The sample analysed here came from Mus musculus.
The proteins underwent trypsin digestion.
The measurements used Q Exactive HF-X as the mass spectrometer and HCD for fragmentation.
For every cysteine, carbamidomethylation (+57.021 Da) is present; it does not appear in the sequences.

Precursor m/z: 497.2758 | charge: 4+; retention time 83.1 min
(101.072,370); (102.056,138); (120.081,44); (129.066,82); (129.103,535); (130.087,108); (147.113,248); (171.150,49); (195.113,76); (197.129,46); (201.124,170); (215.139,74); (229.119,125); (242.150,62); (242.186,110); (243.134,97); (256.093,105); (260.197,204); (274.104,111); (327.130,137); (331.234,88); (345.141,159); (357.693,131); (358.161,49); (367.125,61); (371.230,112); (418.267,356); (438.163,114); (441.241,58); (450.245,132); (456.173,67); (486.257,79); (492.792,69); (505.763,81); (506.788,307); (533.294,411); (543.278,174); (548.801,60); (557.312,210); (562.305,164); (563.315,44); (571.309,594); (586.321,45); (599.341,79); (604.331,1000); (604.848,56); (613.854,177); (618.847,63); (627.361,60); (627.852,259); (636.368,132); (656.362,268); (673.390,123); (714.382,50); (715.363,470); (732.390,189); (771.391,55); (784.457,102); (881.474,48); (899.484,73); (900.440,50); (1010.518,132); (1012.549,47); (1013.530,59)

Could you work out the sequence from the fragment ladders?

Precursor neutral mass is 1985.074 Da (m/z 497.2758, charge state 4+).

Series: y; read from: C-terminus; start: water plus a proton (19.018):
y1 147.113: +128.095 = K
y2 260.197: +113.084 = L/I
y3 331.234: +71.037 = A
y4 418.267: +87.033 = S
y5 533.294: +115.027 = D
y6 604.331: +71.037 = A
y7 732.390: +128.059 = Q
What remains between the final y ion and the whole peptide (MH+)? 1253.69 = a gap of unknown composition

b series, read from the N-terminus, beginning at a proton (1.007):
b2 242.186: +241.179 = a gap that could be K + L/I
b3 371.230: +129.044 = E
b5 543.278: +172.048 = a gap that could be D + G
b6 656.362: +113.084 = L/I
b7 784.457: +128.095 = K
b8 899.484: +115.027 = D

The complement of y 732.390 lies 355.21 from b 899.484: a gap of unknown composition

Together the steps give [241.179 Da]E[172.048 Da]LKD[355.21 Da]QADSALK, with each open stretch written as its mass. L is written for L/I.

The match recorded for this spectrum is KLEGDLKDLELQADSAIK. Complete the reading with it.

KL weighs 241.179, for the gap of 241.179.
GD weighs 172.048, for the gap of 172.048.
LEL weighs 355.211, for the gap of 355.21.
Its calculated mass is 1985.068 Da, and the precursor gives 1985.074.

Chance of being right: 99%
Fragment matches: 101.07 imm. Q; 102.06 imm. E; 129.10 y1-H2O; 130.09 y1-NH3; 147.11 y1; 201.12 y4-NH3²⁺; 215.14 LE-CO internal; 229.12 DL internal; 242.15 LQ internal; 242.19 b2; 243.13 LE internal; 256.09 ADS-H2O internal; 260.20 y2; 274.10 ADS internal; 331.23 y3; 345.14 ADSA internal; 357.69 y7-H2O²⁺; 358.16 DLE internal; 371.23 b3; 418.27 y4; 441.24 b8-H2O²⁺; 450.25 b8²⁺; 486.26 KDLE internal; 506.79 b9²⁺; 533.29 y5; 543.28 b5; 562.31 b10-H2O²⁺; 571.31 b10²⁺; 586.32 y6-H2O; 604.33 y6; 618.85 b11-H2O²⁺; 627.85 b11²⁺; 656.36 b6; 714.38 y7-H2O; 715.36 y7-NH3; 732.39 y7; 784.46 b7; 881.47 b8-H2O; 899.48 b8